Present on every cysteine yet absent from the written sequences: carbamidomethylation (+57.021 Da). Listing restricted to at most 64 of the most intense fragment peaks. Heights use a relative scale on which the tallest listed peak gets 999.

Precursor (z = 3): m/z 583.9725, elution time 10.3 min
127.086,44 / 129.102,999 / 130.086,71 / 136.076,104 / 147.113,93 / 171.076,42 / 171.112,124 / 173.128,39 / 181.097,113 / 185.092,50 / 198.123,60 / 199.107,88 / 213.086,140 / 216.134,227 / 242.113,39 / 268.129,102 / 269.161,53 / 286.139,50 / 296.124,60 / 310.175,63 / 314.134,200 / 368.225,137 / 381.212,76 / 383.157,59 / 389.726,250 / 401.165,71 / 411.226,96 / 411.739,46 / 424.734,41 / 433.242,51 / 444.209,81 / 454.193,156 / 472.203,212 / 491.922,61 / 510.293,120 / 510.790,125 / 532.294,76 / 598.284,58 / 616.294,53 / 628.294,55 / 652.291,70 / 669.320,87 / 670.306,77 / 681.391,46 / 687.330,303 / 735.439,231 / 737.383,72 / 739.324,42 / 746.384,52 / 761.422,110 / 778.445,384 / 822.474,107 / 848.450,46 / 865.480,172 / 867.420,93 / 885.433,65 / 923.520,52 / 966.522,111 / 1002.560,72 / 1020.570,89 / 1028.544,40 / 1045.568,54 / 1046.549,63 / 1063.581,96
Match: SKPDTSAPTSPK(carb)VTYK
Assignment confidence: probable, 90%
Lower-ranked matches: n/a
Elemental formula: C76H124N20O27; Precursor mass error: +0.7 ppm; Share of listed intensity explained: 73%; Bond coverage: 11 of 15; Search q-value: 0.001; Taxon: Canis lupus; Observed mass: 1748.896 Da; Residues whose order the peaks leave open: S1-K2, P3-S6
Peak assignments: 129.102 = y(1)-H2O | 130.086 = y(1)-NH3 | 136.076 = imm. Y | 147.113 = y(1) | 185.092 = internal SP | 198.123 = b(2)-H2O | 199.107 = b(2)-NH3 | 213.086 = internal PD | 216.134 = b(2) | 268.129 = internal PTS-H2O | 269.161 = internal PK(carb) | 286.139 = internal PTS | 296.124 = internal PDT-H2O | 310.175 = y(2) | 314.134 = internal PDT | 381.212 = y(6)-NH3²⁺ | 389.726 = y(6)²⁺ | 401.165 = internal PDTS | 411.226 = y(3) | 424.734 = y(7)-NH3²⁺ | 433.242 = y(7)²⁺ | 472.203 = internal PDTSA | 510.293 = y(4) | 532.294 = y(9)²⁺ | 598.284 = b(6)-H2O | 616.294 = b(6) | 669.320 = b(7)-H2O | 670.306 = b(7)-NH3 | 681.391 = y(5) | 687.330 = b(7) | 761.422 = y(6)-NH3 | 778.445 = y(6) | 848.450 = y(7)-NH3 | 865.480 = y(7) | 867.420 = b(9)-H2O | 885.433 = b(9) | 966.522 = y(8) | 1045.568 = y(9)-H2O | 1046.549 = y(9)-NH3 | 1063.581 = y(9)

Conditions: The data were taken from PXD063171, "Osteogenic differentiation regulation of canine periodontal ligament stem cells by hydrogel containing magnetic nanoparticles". Origin (species): Canis lupus lupus. Proteins were digested with trypsin. Recorded on Q Exactive.